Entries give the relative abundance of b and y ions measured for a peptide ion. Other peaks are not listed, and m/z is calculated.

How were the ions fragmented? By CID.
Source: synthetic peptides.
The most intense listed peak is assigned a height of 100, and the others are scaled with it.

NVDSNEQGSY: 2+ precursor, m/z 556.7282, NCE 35
182.081 = 76 [y1]
214.119 = 12 [b2]
269.113 = 14 [y2]
326.135 = 17 [y3]
329.146 = 7 [b3]
416.178 = 19 [b4]
454.193 = 39 [y4]
530.221 = 24 [b5]
583.236 = 15 [y5]
659.263 = 31 [b6]
697.279 = 14 [y6]
784.311 = 10 [y7]
787.322 = 27 [b7]
844.343 = 10 [b8]
899.338 = 15 [y8]
931.375 = 100 [b9]

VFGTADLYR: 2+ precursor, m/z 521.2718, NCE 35
175.119 = 5 [y1]
247.144 = 30 [b2]
304.166 = 4 [b3]
338.182 = 7 [y2]
369.693 = 1 [y6 2+]
398.203 = 3 [y7 2+]
405.213 = 7 [b4]
451.266 = 6 [y3]
471.738 = 19 [y8 2+]
476.250 = 12 [b5]
566.293 = 13 [y4]
591.277 = 2 [b6]
637.330 = 19 [y5]
704.361 = 3 [b7]
738.378 = 6 [y6]
795.400 = 100 [y7]
867.425 = 3 [b8]
942.468 = 5 [y8]

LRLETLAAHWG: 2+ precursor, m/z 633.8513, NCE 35
262.119 = 7 [y2]
270.192 = 1 [b2]
399.178 = 13 [y3]
434.766 = 3 [b8 2+]
470.215 = 4 [y4]
499.259 = 1 [y9 2+]
503.296 = 100 [b9 2+]
512.319 = 6 [b4]
541.252 = 5 [y5]
577.309 = 3 [y10 2+]
596.335 = 52 [b10 2+]
613.367 = 4 [b5]
654.336 = 2 [y6]
726.451 = 6 [b6]
755.383 = 5 [y7]
797.488 = 17 [b7]
868.525 = 82 [b8]
997.510 = 3 [y9]
1005.584 = 41 [b9]

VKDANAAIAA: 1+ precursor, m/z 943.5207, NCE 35
414.235 = 1 [b4]
528.278 = 3 [b5]
599.315 = 9 [b6]
670.352 = 19 [b7]
783.436 = 100 [b8]
854.473 = 57 [b9]

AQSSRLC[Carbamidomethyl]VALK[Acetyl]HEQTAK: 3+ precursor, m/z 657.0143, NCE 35
200.103 = 7 [b2]
218.150 = 3 [y2]
224.132 = 2 [y4 2+]
265.638 = 1 [b5 2+]
319.198 = 6 [y3]
322.180 = 3 [b6 2+]
357.182 = 21 [y6 2+]
374.167 = 6 [b4]
402.195 = 5 [b7 2+]
442.235 = 21 [y7 2+]
447.256 = 12 [y4]
487.248 = 4 [b9 2+]
498.777 = 16 [y8 2+]
530.268 = 7 [b5]
534.296 = 12 [y9 2+]
543.790 = 16 [b10 2+]
576.299 = 31 [y5]
583.830 = 20 [y10 2+]
628.843 = 41 [b11 2+]
643.352 = 8 [b6]
663.845 = 2 [y11 2+]
697.372 = 36 [b12 2+]
713.358 = 63 [y6]
720.387 = 4 [y12 2+]
761.893 = 20 [b13 2+]
798.438 = 11 [y13 2+]
803.383 = 16 [b7]
825.923 = 23 [b14 2+]
841.954 = 22 [y14 2+]
876.447 = 33 [b15 2+]
883.463 = 43 [y7]
885.470 = 100 [y15 2+]
902.451 = 43 [b8]
911.965 = 34 [b16 2+]
949.499 = 4 [y16 2+]
973.488 = 26 [b9]
996.547 = 28 [y8]
1067.584 = 16 [y9]
1086.572 = 17 [b10]
1166.653 = 13 [y10]
1256.678 = 15 [b11]

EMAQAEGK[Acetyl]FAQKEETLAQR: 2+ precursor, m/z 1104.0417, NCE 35
332.127 = 1 [b3]
374.215 = 13 [y3]
460.186 = 1 [b4]
487.299 = 12 [y4]
517.734 = 2 [b9 2+]
531.223 = 5 [b5]
588.346 = 34 [y5]
617.282 = 1 [b11 2+]
660.266 = 5 [b6]
660.849 = 5 [y11 2+]
681.330 = 2 [b12 2+]
717.389 = 35 [y6]
745.851 = 2 [b13 2+]
774.412 = 38 [y13 2+]
838.934 = 14 [y14 2+]
846.432 = 55 [y7]
860.896 = 2 [b15 2+]
874.452 = 27 [y15 2+]
887.393 = 9 [b8]
917.438 = 2 [b16 2+]
952.957 = 1 [b17 2+]
974.000 = 8 [y17 2+]
974.527 = 100 [y8]
1016.986 = 8 [b18 2+]
1034.461 = 7 [b9]
1173.622 = 53 [y10]
1233.557 = 6 [b11]
1320.691 = 49 [y11]
1361.652 = 2 [b12]
1490.694 = 8 [b13]
1547.818 = 31 [y13]
1619.737 = 4 [b14]
1676.860 = 7 [y14]
1720.785 = 1 [b15]
1747.897 = 6 [y15]
1833.869 = 2 [b16]

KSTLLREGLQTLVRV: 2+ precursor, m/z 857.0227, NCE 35
587.388 = 4 [y5]
642.393 = 4 [y11 2+]
670.898 = 12 [b12 2+]
698.935 = 8 [y12 2+]
699.451 = 17 [b6]
715.446 = 4 [y6]
720.433 = 8 [b13 2+]
749.459 = 12 [y13 2+]
792.975 = 8 [y14 2+]
798.483 = 100 [b14 2+]
828.530 = 25 [y7]
885.552 = 29 [y8]
998.599 = 4 [b9]
1014.594 = 21 [y9]
1126.658 = 8 [b10]
1340.790 = 4 [b12]
1439.858 = 8 [b13]

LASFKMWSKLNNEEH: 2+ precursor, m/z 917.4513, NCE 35
285.119 = 2 [y2]
414.162 = 7 [y3]
419.229 = 2 [b4]
442.217 = 2 [y7 2+]
528.205 = 12 [y4]
540.289 = 4 [b9 2+]
547.324 = 18 [b5]
578.773 = 4 [y9 2+]
642.248 = 34 [y5]
644.293 = 5 [y10 2+]
653.852 = 5 [b11 2+]
678.364 = 54 [b6]
708.340 = 23 [y11 2+]
710.874 = 4 [b12 2+]
755.332 = 61 [y6]
775.395 = 12 [b13 2+]
781.875 = 25 [y12 2+]
825.391 = 73 [y13 2+]
839.917 = 52 [b14 2+]
860.909 = 30 [y14 2+]
864.444 = 86 [b7]
883.427 = 39 [y7]
951.476 = 25 [b8]
970.459 = 93 [y8]
1079.571 = 30 [b9]
1156.538 = 100 [y9]
1192.655 = 39 [b10]
1287.579 = 73 [y10]
1306.698 = 21 [b11]
1415.674 = 11 [y11]
1420.741 = 23 [b12]
1549.783 = 46 [b13]
1562.742 = 4 [y12]
1678.826 = 59 [b14]